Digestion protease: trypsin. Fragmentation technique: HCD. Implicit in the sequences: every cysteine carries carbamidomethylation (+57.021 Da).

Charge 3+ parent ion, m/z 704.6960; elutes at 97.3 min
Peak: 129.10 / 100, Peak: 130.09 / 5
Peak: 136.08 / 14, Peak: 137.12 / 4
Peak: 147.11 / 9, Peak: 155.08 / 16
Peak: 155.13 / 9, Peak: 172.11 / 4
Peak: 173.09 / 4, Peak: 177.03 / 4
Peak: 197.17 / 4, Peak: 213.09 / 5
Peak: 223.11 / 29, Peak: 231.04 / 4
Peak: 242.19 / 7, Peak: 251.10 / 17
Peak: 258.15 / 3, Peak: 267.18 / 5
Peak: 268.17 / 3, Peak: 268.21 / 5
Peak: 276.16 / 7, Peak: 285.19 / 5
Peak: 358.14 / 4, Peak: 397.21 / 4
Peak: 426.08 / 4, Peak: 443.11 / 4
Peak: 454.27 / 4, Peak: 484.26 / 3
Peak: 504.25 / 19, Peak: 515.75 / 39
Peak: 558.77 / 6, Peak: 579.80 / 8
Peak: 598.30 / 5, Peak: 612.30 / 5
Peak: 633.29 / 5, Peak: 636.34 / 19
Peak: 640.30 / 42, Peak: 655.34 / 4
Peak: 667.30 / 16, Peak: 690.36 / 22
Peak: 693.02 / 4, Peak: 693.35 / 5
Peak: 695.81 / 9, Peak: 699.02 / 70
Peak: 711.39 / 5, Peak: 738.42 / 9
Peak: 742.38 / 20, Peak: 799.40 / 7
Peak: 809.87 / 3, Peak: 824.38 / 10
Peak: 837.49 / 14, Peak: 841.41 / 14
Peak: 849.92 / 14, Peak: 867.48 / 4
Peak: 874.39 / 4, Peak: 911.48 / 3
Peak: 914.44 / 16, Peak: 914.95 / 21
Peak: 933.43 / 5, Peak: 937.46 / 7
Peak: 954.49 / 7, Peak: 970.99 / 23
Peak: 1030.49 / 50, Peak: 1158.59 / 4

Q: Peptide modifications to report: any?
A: Yes. To be listed: carbamylation on the N-terminus.

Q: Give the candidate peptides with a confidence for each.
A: (carb)-KLETNPDIKPSNVEPMEK
Conf.: high, 99%

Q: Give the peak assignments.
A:
m/z 129.10: y1-H2O
m/z 130.09: y1-NH3
m/z 147.11: y1
m/z 172.11: b1
m/z 213.09: int(PD)
m/z 242.19: int(IK)
m/z 258.15: b4(2+)
m/z 267.18: b2-H2O
m/z 268.17: b2-NH3
m/z 276.16: y2
m/z 285.19: b2
m/z 358.14: int(EPM)
m/z 397.21: b3-NH3
m/z 454.27: int(PDIK)
m/z 504.25: y4
m/z 515.75: y9(2+)
m/z 579.80: y10(2+)
m/z 612.30: b5-NH3
m/z 633.29: y5
m/z 636.34: y11(2+)
m/z 699.02: parent-NH3(3+)
m/z 742.38: y13(2+)
m/z 799.40: y14(2+)
m/z 824.38: b7-NH3
m/z 841.41: b7
m/z 849.92: y15(2+)
m/z 914.44: y16(2+)
m/z 914.95: y16(2+)+i
m/z 933.43: y8
m/z 937.46: b8-NH3
m/z 954.49: b8
m/z 970.99: y17(2+)
m/z 1030.49: y9
m/z 1158.59: y10

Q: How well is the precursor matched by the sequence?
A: m/z (calc) = 704.6929; error = +4.4 ppm.

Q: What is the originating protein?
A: Guanine nucleotide-binding protein-like 3 (GNL3, Q9BVP2), residues 91 to 108.